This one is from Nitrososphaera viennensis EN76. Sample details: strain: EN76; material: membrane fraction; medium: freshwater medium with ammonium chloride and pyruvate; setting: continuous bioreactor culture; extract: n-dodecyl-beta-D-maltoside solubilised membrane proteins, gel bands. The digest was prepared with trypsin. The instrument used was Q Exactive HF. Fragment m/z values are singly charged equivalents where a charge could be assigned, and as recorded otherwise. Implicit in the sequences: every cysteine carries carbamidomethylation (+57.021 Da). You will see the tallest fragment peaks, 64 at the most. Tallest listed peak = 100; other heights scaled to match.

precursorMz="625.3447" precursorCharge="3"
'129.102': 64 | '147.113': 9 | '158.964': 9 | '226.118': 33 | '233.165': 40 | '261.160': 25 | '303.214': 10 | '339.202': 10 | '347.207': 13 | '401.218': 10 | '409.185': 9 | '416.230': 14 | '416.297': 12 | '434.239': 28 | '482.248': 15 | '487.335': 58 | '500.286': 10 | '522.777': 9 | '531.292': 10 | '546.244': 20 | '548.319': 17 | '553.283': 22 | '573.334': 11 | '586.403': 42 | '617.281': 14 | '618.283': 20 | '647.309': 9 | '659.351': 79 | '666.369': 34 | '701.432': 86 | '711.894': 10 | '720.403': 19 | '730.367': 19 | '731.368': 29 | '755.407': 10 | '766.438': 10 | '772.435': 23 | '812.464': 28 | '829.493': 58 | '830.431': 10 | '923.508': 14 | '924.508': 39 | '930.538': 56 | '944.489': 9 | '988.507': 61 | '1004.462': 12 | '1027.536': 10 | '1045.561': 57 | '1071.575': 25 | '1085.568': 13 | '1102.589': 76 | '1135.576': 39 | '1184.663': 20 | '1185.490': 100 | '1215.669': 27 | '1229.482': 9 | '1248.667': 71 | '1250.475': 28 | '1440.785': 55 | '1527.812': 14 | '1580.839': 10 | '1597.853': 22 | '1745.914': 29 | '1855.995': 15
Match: KFASPQLGN[+0.9840]TQDVALRK
Confidence: 98%
Could also be: -
Molecular formula: C82H136N24O26 | Precursor mass error: +3.5 ppm | Intensity explained: 53% | Backbone bonds with an ion: 15 of 16 | Source protein: ABC uptake transporter, substrate-binding protein (NVIE_024150, A0A060HND3) | Organism: Nitrososphaera viennensis | Observed mass: 1873.012 Da | Order not fixed by the main ion series: F2-A3
Peak assignments:
  129.102 y1-H2O
  147.113 y1
  226.118 PQ internal
  303.214 y2
  339.202 PQL internal
  347.207 b3
  416.230 b4-H2O
  416.297 y3
  434.239 b4
  487.335 y4
  531.292 b5
  586.403 y5
  659.351 b6
  701.432 y6
  711.894 y13-H2O 2+
  755.407 b7-NH3
  772.435 b7
  812.464 y7-NH3
  829.493 y7
  930.538 y8
  944.489 b9
  1045.561 y9
  1085.568 y10-NH3
  1102.589 y10
  1215.669 y11
  1440.785 y13
  1527.812 y14
  1580.839 y15-H2O
  1745.914 y16